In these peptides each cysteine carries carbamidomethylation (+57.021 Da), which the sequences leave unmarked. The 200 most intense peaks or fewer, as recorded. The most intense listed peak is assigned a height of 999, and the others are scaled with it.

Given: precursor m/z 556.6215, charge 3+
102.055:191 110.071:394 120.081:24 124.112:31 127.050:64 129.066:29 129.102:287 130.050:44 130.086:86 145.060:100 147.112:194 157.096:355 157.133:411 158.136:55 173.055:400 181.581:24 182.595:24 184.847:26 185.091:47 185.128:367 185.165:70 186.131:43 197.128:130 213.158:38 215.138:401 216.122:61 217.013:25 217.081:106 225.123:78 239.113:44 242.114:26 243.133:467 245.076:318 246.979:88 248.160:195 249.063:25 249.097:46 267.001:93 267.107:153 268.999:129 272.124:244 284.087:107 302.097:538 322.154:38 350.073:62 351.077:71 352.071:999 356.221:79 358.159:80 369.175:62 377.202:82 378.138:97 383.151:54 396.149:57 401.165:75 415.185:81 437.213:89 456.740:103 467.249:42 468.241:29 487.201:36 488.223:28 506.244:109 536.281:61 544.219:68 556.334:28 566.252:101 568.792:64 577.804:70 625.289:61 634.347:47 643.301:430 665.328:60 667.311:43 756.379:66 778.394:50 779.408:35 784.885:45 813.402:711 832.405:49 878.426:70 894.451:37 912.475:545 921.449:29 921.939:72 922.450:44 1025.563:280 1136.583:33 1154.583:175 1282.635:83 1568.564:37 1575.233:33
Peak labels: {"147.112": "y1", "248.160": "y2", "377.202": "y3", "506.244": "y4", "322.154": "y5^2", "813.402": "y7", "456.740": "y8^2", "577.804": "y10^2", "634.347": "y11^2", "784.885": "y14^2", "157.096": "b2", "272.124": "b3", "401.165": "b4", "756.379": "b7", "912.475": "b9", "130.086": "y1-NH3", "1136.583": "y10-H2O", "568.792": "y10-H2O^2", "383.151": "b4-H2O", "625.289": "b6-H2O", "894.451": "b9-H2O", "129.102": "a2", "284.087": "GDE-H2O internal", "302.097": "GDE internal", "358.159": "DEI internal", "378.138": "HEE-H2O internal", "396.149": "HEE internal", "437.213": "GIHE internal", "487.201": "DEIE internal", "102.055": "immonium E", "110.071": "immonium H"}
Candidate sequences:
  VGDEIEIVGIHEETK 99%
PTMs: none | Intensity explained: 41% | Precursor neutral mass: 1666.843 Da | Order not fixed by the main ion series: E6-I7

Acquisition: Digestion: trypsin. Instrument | Q Exactive. Fragment m/z values are singly charged equivalents where a charge could be assigned, and as recorded otherwise.